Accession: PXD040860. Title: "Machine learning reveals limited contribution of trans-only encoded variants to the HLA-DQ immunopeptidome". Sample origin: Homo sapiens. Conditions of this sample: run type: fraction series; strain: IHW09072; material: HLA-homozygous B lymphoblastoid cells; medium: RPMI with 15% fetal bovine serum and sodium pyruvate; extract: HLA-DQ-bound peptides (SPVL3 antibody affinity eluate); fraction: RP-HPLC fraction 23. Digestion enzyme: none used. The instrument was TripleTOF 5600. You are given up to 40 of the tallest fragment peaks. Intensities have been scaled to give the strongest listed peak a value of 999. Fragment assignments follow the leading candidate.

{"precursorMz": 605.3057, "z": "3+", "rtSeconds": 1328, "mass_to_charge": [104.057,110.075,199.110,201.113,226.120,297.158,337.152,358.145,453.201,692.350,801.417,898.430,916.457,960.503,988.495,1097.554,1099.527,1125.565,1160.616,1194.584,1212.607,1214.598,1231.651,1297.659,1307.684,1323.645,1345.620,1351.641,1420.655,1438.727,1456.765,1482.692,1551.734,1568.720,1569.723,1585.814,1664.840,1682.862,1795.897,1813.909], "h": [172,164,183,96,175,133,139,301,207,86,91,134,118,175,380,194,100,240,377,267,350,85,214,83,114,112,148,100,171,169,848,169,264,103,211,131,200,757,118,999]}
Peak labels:
1160.616,y10
1231.651,y11
1456.765,y13
1585.814,y14
1682.862,y15
358.145,b3
1345.620,b12
1482.692,b13
1569.723,b14
1664.840,y15-H2O
1813.909,prec
226.120,internal APG
692.350,internal PGRYFA
Likeliest peptide: MPEPQAPGRYFAHSIL [0.99]
Modified residues: none
Precursor mass error: -1.6 ppm
Cleavages seen: 8 of 15
Stretches of unproven order: P4-Q5, P7-A12